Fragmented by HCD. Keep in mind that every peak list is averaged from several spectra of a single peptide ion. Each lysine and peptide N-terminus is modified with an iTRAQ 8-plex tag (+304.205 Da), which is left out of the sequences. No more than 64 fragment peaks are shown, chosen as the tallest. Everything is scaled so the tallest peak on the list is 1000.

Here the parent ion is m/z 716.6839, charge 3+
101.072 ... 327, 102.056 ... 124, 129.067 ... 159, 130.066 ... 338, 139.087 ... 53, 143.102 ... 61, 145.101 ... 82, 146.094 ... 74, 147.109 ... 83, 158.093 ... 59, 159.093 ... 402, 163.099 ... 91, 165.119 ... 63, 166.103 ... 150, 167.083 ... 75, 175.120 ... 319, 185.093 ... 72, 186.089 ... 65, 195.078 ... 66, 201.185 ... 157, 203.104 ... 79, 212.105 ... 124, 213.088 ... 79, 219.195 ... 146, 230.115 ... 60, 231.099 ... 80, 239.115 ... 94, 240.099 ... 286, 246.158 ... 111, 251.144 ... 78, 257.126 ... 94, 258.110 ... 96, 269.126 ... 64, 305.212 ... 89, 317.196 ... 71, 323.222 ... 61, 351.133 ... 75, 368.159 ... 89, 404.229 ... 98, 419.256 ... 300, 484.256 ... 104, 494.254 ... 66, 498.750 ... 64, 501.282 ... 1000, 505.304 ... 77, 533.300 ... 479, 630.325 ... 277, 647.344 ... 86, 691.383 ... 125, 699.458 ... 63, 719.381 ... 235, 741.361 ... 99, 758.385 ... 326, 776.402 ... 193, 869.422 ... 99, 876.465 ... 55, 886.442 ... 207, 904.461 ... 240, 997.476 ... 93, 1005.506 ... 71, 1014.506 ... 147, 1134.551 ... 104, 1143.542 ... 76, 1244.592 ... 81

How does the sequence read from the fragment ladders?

The precursor has m/z 716.6839 and charge 3+, which gives a neutral mass of 2147.030 Da.

y series, C-terminal end first, starting from the mass of water plus a proton (19.018):
y1 175.120: +156.102 = R
y2 246.158: +71.038 = A
y3 317.196: +71.038 = A
y4 404.229: +87.033 = S
y5 501.282: +97.053 = P
y6 630.325: +129.043 = E
y7 758.385: +128.060 = Q
y8 886.442: +128.057 = Q
y9 1014.506: +128.064 = Q
y10 1143.542: +129.036 = E
y11 1244.592: +101.050 = T
MH+ - last y ion: 903.45 = residues not identified by this step

b ions, from the N-terminus, starting at a proton (1.007):
b1 419.256: +418.249 = N with the terminal +304.21
b2 533.300: +114.044 = N
b3 719.381: +186.081 = W
b4 776.402: +57.021 = G
b5 904.461: +128.059 = Q
b6 1005.506: +101.045 = T
b7 1134.551: +129.045 = E

The peptide comes out as NNWGQTEQQQEPSAAR, calculated mass 2147.030 Da.

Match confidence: very strong, 99%
Ion assignments: 175.120 -> y1 | 246.158 -> y2 | 317.196 -> y3 | 404.229 -> y4 | 501.282 -> y5 | 251.144 -> y5^2 | 630.325 -> y6 | 758.385 -> y7 | 886.442 -> y8 | 1014.506 -> y9 | 1143.542 -> y10 | 1244.592 -> y11 | 419.256 -> b1 | 533.300 -> b2 | 719.381 -> b3 | 776.402 -> b4 | 904.461 -> b5 | 1005.506 -> b6 | 1134.551 -> b7 | 158.093 -> y1-17 | 484.256 -> y5-17 | 741.361 -> y7-17 | 869.422 -> y8-17 | 997.476 -> y9-17 | 498.750 -> y9-18^2 | 505.304 -> a2 | 691.383 -> a3 | 876.465 -> a5 | 167.083 -> internal-PS-18 | 185.093 -> internal-PS | 186.089 -> internal-GQ | 203.104 -> internal-TE-28 | 212.105 -> internal-QT-18 | 213.088 -> internal-TE-18 | 230.115 -> internal-QT | 231.099 -> internal-TE | 240.099 -> internal-EQ-18 | 257.126 -> internal-QQ | 258.110 -> internal-EQ | 101.072 -> imm(Q) | 102.056 -> imm(E) | 159.093 -> imm(W) | 305.212 -> tag ion